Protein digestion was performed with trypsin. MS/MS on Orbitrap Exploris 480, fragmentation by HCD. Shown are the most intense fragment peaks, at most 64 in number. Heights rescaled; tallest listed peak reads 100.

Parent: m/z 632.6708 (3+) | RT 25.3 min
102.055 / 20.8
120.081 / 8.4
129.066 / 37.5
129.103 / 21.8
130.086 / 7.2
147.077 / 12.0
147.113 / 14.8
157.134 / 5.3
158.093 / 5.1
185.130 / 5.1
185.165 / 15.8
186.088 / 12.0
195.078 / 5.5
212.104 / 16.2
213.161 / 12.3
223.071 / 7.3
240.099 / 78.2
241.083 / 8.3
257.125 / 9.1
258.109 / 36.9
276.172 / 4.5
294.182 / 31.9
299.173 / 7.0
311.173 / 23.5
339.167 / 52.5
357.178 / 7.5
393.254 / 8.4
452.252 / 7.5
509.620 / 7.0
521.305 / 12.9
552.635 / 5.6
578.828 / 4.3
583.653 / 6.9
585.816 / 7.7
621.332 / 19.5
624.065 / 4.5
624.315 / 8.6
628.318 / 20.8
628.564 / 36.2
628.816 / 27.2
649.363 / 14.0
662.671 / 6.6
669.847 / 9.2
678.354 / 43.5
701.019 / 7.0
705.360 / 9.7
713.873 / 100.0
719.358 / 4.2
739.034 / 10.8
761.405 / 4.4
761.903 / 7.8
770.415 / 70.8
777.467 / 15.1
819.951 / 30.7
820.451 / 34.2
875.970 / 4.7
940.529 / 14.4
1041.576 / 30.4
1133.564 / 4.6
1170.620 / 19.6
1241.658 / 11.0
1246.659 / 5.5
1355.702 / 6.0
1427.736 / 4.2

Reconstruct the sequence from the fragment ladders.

The precursor at m/z 632.6708, charge 3+, has a neutral mass of 1894.991 Da.

For the y series, read from the C-terminus and start from water plus a proton (19.018):
y1 147.113: +128.095 = K
y2 294.182: +147.069 = F
y3 393.254: +99.072 = V
y4 521.305: +128.051 = Q
y5 649.363: +128.058 = Q
y6 777.467: +128.104 = K
y7 940.529: +163.062 = Y
y8 1041.576: +101.047 = T
y9 1170.620: +129.044 = E
y10 1241.658: +71.038 = A
y11 1355.702: +114.044 = N
Interval from the last y ion to the full peptide (MH+): 540.30 = a gap, not read here

Here is the b series, read from the N-terminus and starting from a proton (1.007):
b2 258.109: +257.102 = a gap that could be A + W, or E + Q
b3 357.178: +99.069 = V

Given the precursor mass, the b ion at 357.178 and the y ion at 1355.702 break bonds that are 184.13 apart: a gap that could be A + L/I

From these steps alone: <gap 257.102>V<gap 184.13>NAETYKQQVFK.

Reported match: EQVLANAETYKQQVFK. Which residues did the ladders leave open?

257.102 = EQ (calculated 257.101)
184.13 = LA (calculated 184.121)
The peptide's calculated mass is 1894.979 Da.

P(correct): 99%
Peaks accounted for: 102.055: a1; 120.081: immonium F; 129.103: y1-H2O; 130.086: y1-NH3; 147.113: y1; 157.134: internal-LA-CO; 158.093: internal-AN-CO; 185.130: internal-LA; 185.165: internal-VL-CO; 186.088: internal-AN; 213.161: internal-VL; 240.099: b2-H2O; 241.083: b2-NH3; 257.125: internal-QQ; 258.109: b2; 276.172: y2-H2O; 294.182: y2; 299.173: internal-LAN; 339.167: b3-H2O; 357.178: b3; 393.254: y3; 452.252: b4-H2O; 521.305: y4; 585.816: y9 2+; 621.332: y10 2+; 624.315: b11 2+; 649.363: y5; 669.847: y11-NH3 2+; 678.354: y11 2+; 705.360: y12-NH3 2+; 713.873: y12 2+; 761.405: y13-H2O 2+; 761.903: y13-NH3 2+; 770.415: y13 2+; 777.467: y6; 819.951: y14 2+; 820.451: y14 2+ isotope; 940.529: y7; 1041.576: y8; 1170.620: y9; 1241.658: y10; 1355.702: y11